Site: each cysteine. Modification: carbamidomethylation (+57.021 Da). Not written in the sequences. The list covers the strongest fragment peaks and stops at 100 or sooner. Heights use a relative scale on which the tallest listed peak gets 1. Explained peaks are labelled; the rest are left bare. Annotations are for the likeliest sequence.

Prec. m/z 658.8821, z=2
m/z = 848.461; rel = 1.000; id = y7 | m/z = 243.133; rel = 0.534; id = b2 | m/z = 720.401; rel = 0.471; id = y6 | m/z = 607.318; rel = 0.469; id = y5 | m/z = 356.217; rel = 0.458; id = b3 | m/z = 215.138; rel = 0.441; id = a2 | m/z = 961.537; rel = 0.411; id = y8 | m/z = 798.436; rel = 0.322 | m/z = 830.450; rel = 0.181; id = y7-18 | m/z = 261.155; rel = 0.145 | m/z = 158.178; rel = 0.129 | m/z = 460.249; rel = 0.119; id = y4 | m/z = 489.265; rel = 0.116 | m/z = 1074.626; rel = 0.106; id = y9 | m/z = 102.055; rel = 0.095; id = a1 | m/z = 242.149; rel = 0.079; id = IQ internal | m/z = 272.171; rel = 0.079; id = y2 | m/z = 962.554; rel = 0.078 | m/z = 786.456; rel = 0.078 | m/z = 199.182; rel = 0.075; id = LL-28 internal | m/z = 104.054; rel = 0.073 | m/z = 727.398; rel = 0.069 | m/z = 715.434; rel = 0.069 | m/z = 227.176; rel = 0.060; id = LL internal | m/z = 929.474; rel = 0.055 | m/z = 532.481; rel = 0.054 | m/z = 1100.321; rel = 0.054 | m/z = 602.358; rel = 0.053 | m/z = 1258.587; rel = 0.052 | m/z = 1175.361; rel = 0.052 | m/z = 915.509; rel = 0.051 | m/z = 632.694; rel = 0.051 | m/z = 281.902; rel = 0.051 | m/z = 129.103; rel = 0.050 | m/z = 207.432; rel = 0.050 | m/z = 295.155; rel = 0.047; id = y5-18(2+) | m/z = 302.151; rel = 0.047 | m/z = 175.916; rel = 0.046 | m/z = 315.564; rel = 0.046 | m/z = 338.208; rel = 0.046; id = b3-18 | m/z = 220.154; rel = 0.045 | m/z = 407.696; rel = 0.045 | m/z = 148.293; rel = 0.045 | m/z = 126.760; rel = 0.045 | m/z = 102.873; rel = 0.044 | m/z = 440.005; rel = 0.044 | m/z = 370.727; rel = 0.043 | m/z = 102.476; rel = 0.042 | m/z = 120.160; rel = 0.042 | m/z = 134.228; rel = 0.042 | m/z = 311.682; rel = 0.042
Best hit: ELLIQIFSTPR
Confidence: 99%
PTMs: none | Formula: C61H101N15O17 | Calculated monoisotopic mass: 1315.7500 Da | Explained intensity: 67% | Backbone bonds with an ion: 7 of 10 | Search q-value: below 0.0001 | Organism: Homo sapiens

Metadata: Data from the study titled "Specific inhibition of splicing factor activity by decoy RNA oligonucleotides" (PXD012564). Species of origin: Homo sapiens. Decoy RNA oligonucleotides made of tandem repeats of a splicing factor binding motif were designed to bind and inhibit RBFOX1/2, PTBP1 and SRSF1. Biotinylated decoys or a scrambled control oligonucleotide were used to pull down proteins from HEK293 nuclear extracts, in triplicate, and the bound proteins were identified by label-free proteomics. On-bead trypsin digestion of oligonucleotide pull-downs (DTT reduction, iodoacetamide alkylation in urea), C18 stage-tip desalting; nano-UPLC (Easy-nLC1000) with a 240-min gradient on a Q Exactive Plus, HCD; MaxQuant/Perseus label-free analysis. Digestion was done with trypsin. The peak lists were processed by MaxQuant, which moves fragments of known charge to their 1+ m/z.